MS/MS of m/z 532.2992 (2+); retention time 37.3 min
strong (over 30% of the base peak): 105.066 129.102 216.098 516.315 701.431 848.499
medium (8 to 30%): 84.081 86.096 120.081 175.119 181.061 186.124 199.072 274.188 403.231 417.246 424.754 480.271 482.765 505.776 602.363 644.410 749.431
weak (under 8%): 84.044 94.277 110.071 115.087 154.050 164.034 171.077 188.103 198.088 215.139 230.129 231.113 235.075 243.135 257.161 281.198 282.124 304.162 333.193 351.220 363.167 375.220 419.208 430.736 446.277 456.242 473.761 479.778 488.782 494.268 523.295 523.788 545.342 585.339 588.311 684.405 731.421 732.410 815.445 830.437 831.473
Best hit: SQFGKLERV
Confidence: 0.99
Chemical formula: C47H78N14O14 | Mass error: +1.6 ppm | Matched intensity: 61% | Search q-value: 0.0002 | From protein: Heterogeneous nuclear ribonucleoprotein Q (SYNCRIP, O60506) | Neutral mass: 1062.584 Da | Stretches of unproven order: none
Peak labels: 848.50 is y7; 216.10 is b2; 701.43 is y6; 516.32 is y4; 424.75 is y7^2; 120.08 is imm F; 186.12 is internal-GK; 84.08 is imm K-17; 644.41 is y5; 274.19 is y2; 403.23 is y3; 480.27 is y8-17^2; 199.07 is b2-17; 86.10 is imm L/I; 831.47 is y7-17; 188.10 is a2; 479.78 is y8-18^2; 684.41 is y6-17; 333.19 is internal-FGK; 84.04 is imm E-18; 446.28 is internal-FGKL; 363.17 is b3; 257.16 is y2-17; 473.76 is b8^2; 523.30 is p-18^2; 523.79 is p-17^2; 243.14 is internal-LE; 215.14 is internal-LE-28; 488.78 is y8^2; 351.22 is y6^2; 198.09 is b2-18

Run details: Species sampled: Homo sapiens. Sample conditions: run type: fraction series; strain: SK-N-MC expressing HLA-A*02:01; material: cells; health: Ewing sarcoma; treatment: interferon gamma; dose: 100 IU/mL; time: 24 h; extract: HLA class I peptides (bb7.2 immunoprecipitation); fraction: 6. No digest: the peptides were measured without adding a protease. Data were collected with HCD fragmentation on Orbitrap Fusion.